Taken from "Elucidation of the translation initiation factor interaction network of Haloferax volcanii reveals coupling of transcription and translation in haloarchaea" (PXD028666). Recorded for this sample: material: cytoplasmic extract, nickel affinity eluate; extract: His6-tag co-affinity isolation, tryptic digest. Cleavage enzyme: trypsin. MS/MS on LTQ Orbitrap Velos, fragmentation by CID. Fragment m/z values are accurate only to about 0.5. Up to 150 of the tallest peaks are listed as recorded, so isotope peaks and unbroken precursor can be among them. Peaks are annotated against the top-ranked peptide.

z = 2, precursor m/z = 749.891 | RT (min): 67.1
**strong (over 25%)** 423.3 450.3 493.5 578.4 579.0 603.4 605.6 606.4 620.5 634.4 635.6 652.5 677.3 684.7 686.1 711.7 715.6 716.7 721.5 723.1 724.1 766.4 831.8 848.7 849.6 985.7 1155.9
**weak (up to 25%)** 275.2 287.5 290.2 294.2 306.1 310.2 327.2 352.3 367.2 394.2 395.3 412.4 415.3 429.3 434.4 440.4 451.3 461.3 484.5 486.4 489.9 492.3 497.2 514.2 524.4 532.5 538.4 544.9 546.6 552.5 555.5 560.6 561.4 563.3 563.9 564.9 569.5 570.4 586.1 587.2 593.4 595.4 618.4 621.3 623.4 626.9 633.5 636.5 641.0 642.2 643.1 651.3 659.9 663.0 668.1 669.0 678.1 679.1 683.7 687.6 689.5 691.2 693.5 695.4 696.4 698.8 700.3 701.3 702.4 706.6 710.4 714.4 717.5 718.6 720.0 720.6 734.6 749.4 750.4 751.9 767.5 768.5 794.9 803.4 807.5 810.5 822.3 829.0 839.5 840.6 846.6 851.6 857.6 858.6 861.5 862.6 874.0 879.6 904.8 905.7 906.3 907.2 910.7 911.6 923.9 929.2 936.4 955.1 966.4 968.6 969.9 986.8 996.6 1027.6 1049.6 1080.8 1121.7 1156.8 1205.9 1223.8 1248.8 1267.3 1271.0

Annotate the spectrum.
294.2	y2
450.3	y3
620.5	y5
848.7	y7
985.7	y8
493.5	y8^2
1155.9	y10
578.4	y10^2
1271.0	y11
514.2	b5
651.3	b6
766.4	b7
879.6	b8
936.4	b9
1049.6	b10
327.2	b3-17
497.2	b5-17
634.4	b6-17
861.5	b8-18
486.4	a5
451.3	y3 13C
621.3	y5 13C
767.5	b7 13C
849.6	y7 13C
986.8	y8 13C
1156.8	y10 13C

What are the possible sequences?
#1 NNDGLHDLGIRFK (0.99)

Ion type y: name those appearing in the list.
y2, y3, y5, y7, y8, y10 and y11.